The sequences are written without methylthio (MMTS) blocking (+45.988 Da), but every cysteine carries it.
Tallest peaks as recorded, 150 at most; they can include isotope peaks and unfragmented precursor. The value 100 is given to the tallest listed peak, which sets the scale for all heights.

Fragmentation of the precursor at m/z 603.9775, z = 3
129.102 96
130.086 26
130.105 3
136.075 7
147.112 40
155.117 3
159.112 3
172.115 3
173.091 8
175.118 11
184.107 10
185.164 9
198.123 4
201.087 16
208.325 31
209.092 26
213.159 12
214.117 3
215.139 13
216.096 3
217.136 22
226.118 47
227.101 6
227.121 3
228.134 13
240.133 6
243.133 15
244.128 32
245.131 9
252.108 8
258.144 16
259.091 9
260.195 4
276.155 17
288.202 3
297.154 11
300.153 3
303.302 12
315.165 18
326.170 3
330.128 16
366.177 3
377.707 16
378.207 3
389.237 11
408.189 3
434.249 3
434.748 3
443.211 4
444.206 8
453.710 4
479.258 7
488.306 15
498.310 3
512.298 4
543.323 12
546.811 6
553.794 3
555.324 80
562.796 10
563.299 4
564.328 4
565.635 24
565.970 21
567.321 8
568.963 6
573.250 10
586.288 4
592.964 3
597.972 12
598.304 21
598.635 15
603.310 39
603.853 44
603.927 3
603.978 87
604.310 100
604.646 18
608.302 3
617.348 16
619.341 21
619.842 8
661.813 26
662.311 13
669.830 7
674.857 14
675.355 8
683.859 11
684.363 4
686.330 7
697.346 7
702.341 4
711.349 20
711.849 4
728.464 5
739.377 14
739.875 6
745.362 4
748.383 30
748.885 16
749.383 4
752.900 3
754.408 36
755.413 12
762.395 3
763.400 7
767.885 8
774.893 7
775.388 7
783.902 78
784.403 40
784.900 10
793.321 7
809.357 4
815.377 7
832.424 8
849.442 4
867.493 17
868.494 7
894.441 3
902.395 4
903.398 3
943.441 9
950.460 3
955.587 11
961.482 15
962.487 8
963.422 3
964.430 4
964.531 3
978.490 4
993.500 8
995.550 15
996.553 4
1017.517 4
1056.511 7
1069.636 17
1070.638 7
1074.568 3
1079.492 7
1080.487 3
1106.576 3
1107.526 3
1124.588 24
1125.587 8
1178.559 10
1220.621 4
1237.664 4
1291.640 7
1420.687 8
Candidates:
1. DKAEEIEQLHEVIEK	firm
PTMs: none | Chemical formula: C78H128N20O29 | Mass error: -2.7 ppm | Share of listed intensity explained: 69% | Bond coverage: 14 of 14 | Order not shown by the fragments: none
Annotated peaks:
- y1-18, 129.102
- y1-17, 130.086
- y1-18 13C, 130.105
- y1, 147.112
- int. AE-28, 173.091
- int. VI-28, 185.164
- int. AE, 201.087
- int. VI, 213.159
- int. EI-28, 215.139
- b2-18, 226.118
- b2-17, 227.101
- b2-18 13C, 227.121
- int. EI, 243.133
- b2, 244.128
- b2 13C, 245.131
- y2-18, 258.144
- int. EE, 259.091
- y2, 276.155
- b3-18, 297.154
- b3, 315.165
- int. AEE, 330.128
- int. HEV, 366.177
- y6^2+, 377.707
- y6^2+ 13C, 378.207
- y3, 389.237
- b7^2+, 408.189
- y7^2+, 434.249
- y7^2+ 13C, 434.748
- int. AEEI, 443.211
- b4, 444.206
- int. LHEV, 479.258
- y4, 488.306
- y9-18^2+, 553.794
- y9^2+, 562.796
- y9^2+ 13C, 563.299
- y14^3+, 565.635
- y14^3+ 13C, 565.970
- b5, 573.250
- prec-18^3+, 597.972
- prec-17^3+, 598.304
- prec-17^3+ 13C, 598.635
- prec^3+, 603.978
- prec^3+ 13C, 604.310
- prec^3+ 13C2, 604.646
- y5, 617.348
- y10^2+, 619.341
- y10^2+ 13C, 619.842
- b11^2+, 661.813
- b11^2+ 13C, 662.311
- y11-18^2+, 674.857
- y11-18^2+ 13C, 675.355
- y11^2+, 683.859
- y11^2+ 13C, 684.363
- b6, 686.330
- b12-18^2+, 702.341
- b12^2+, 711.349
- b12^2+ 13C, 711.849
- y12-18^2+, 739.377
- y12-18^2+ 13C, 739.875
- y12^2+, 748.383
- y12^2+ 13C, 748.885
- y12^2+ 13C2, 749.383
- y6, 754.408
- y6 13C, 755.413
- b13^2+, 767.885
- y13-18^2+, 774.893
- y13^2+, 783.902
- y13^2+ 13C, 784.403
- y13^2+ 13C2, 784.900
- b7, 815.377
- y7, 867.493
- y7 13C, 868.494
- b8, 943.441
- y8, 995.550
- y8 13C, 996.553
- b9, 1056.511
- y9-18, 1106.576
- y9, 1124.588
- y9 13C, 1125.587
- y10, 1237.664

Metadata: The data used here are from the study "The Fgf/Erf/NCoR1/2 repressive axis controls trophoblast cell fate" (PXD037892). Source organism: Mus musculus. The sample: strain: TSGFP trophoblast stem cell line; material: trophoblast stem cells; genotype: Tbl1x-3xFlag overexpression; treatment: PD0325901; dose: 3 µM; extract: anti-FLAG co-immunoprecipitation of nuclear extract, on-bead digest; method: Q Exactive HF. The protein sample was treated with trypsin for digestion. Peptides were fragmented with HCD.